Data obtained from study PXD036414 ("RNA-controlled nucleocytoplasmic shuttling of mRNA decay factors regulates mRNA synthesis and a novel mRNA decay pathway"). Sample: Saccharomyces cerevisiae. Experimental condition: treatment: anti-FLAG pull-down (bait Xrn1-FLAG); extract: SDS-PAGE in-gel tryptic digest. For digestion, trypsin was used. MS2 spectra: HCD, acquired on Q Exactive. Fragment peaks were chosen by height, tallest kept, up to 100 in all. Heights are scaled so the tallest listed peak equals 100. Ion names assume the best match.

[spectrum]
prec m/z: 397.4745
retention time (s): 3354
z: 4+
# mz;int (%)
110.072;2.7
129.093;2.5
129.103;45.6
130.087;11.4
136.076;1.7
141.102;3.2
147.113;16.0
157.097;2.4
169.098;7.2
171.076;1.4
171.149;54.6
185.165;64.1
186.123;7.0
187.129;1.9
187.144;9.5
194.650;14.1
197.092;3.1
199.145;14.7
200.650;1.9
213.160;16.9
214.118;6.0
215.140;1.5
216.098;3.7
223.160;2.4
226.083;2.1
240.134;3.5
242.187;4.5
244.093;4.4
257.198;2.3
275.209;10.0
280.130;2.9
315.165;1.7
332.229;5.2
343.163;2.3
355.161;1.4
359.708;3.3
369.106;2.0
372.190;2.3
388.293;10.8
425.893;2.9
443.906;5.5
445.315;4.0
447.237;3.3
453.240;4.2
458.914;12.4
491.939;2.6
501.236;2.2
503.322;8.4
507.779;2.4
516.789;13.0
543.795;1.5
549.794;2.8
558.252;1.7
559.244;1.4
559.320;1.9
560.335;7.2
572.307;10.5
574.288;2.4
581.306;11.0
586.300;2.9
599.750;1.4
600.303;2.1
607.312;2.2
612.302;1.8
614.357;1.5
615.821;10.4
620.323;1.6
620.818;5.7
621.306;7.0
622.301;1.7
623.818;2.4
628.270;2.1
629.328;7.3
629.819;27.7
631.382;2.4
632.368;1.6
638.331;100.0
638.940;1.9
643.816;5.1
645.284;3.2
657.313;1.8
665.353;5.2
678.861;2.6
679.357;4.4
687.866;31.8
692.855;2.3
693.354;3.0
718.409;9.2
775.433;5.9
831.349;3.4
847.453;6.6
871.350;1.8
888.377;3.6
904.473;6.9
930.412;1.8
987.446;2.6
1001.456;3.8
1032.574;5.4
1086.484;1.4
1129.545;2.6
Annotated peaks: {"y1": 147.11, "y2": 275.21, "y3": 388.29, "y3^2": 194.65, "y4": 503.32, "y5": 631.38, "y6": 718.41, "y6^2": 359.71, "y7": 847.45, "y8": 1032.57, "y8^2": 516.79, "y9^2": 581.31, "y10^2": 638.33, "y10^3": 425.89, "y11^2": 687.87, "y11^3": 458.91, "y12^3": 491.94, "b2": 213.16, "b10^2": 600.30, "y1-H2O": 129.10, "y1-NH3": 130.09, "y2-H2O": 257.20, "y5-NH3": 614.36, "y8-H2O^2": 507.78, "y9-H2O^2": 572.31, "y10-H2O^2": 629.33, "y10-NH3^2": 629.82, "y11-H2O^2": 678.86, "y11-NH3^2": 679.36, "a2": 185.17, "int. VV-CO": 171.15, "int. VN-CO": 186.12, "int. VV": 199.15, "int. VN": 214.12, "int. SQ": 216.10, "int. NE-H2O": 226.08, "int. LK": 242.19, "int. NE": 244.09, "int. EK(+57.02)": 315.17, "int. VNE": 343.16, "int. NEK(+57.02)E": 558.25}
Top candidate: IVVNEK(+57.02)ESQDLKK
Match confidence: 55%
Runners-up: IVVNEKE(+57.02)SQDLKK (confidence 15%); another sequence or form (confidence 30%)
The peaks do not settle the modification site.
Observed mass: 1585.869 Da